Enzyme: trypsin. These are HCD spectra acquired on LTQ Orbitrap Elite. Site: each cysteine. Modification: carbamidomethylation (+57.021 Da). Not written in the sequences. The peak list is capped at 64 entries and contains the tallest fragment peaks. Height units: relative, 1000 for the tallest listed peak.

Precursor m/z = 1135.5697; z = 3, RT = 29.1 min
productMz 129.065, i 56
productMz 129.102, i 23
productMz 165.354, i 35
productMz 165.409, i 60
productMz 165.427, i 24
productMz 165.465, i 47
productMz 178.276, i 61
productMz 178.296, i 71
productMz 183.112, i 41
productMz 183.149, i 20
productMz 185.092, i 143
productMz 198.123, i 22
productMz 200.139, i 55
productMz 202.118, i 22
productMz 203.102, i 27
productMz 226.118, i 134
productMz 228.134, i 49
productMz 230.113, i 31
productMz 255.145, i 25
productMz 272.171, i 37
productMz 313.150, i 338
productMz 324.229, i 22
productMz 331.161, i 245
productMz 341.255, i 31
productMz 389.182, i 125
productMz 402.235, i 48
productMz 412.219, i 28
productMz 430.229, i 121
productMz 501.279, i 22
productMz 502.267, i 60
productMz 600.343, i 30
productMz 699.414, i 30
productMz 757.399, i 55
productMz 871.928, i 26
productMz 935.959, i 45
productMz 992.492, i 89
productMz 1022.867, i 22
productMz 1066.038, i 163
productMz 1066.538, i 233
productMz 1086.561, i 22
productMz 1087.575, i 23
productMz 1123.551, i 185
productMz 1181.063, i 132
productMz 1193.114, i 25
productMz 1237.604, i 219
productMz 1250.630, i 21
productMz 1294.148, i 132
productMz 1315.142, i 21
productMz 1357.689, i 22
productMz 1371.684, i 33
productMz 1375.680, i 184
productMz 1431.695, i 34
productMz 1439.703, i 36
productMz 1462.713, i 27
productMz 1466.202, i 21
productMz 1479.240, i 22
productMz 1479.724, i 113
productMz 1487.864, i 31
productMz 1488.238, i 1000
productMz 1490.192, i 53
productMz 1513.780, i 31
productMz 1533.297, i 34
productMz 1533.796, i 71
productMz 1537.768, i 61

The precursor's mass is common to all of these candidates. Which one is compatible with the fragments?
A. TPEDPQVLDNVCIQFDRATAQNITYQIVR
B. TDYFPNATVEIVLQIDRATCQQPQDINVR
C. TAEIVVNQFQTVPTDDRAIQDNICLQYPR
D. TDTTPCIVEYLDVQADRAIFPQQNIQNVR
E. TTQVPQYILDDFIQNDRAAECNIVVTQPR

E fits best.

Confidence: 0.99
Peaks accounted for: b2-H2O = 185.09, int. PQ-CO = 198.12, int. QV-CO = 200.14, int. TQ-CO = 202.12, b2 = 203.10, int. PQ = 226.12, int. QV = 228.13, int. TQ = 230.11, y2-NH3 = 255.15, y2 = 272.17, b3-H2O = 313.15, b3 = 331.16, int. PQY = 389.18, a4 = 402.24, b4-H2O = 412.22, b4 = 430.23, y4 = 501.28, int. PQYI = 502.27, y5 = 600.34, y6 = 699.41, y13(2+) = 757.40, y15(2+) = 871.93, y16(2+) = 935.96, y18(2+) = 1066.04, y18(2+) M+1 = 1066.54, y9 = 1086.56, y19(2+) = 1123.55, y20(2+) = 1181.06, y21(2+) = 1237.60, y22(2+) = 1294.15, y12 = 1357.69, y23(2+) = 1375.68, y24(2+) = 1439.70, y25-H2O(2+) = 1479.24, y25-NH3(2+) = 1479.72, y25(2+) = 1488.24, y13 = 1513.78, y26(2+) = 1537.77